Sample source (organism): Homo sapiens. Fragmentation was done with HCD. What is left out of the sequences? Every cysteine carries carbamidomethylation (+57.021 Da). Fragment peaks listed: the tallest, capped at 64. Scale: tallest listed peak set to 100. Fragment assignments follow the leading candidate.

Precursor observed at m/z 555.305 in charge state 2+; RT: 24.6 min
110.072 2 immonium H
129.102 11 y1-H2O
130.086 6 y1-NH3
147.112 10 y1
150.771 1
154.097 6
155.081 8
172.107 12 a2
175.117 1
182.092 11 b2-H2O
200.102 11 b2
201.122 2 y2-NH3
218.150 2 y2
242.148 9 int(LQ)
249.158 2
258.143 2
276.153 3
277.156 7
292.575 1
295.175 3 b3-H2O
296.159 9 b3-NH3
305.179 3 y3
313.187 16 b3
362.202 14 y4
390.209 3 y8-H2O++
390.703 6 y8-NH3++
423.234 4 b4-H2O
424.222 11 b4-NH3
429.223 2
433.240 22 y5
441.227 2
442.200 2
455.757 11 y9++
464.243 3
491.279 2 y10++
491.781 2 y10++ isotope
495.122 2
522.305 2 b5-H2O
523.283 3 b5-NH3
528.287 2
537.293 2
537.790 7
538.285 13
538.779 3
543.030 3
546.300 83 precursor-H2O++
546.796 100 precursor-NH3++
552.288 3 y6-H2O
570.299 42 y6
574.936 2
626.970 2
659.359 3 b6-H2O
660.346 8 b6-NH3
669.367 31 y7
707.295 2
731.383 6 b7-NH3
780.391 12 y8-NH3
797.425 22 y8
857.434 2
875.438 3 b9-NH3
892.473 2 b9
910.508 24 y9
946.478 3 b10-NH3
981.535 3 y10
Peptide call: QALQVHAGSAK - 99%
Modified residues: none | Formula: C47H80N16O15 | Protein: Peroxisomal 2,4-dienoyl-CoA reductase [(3E)-enoyl-CoA-producing] (DECR2, Q9NUI1) | Protein positions: 172-182 | Species: Homo sapiens | Measured neutral mass: 1108.595 Da | Residues whose order the peaks leave open: none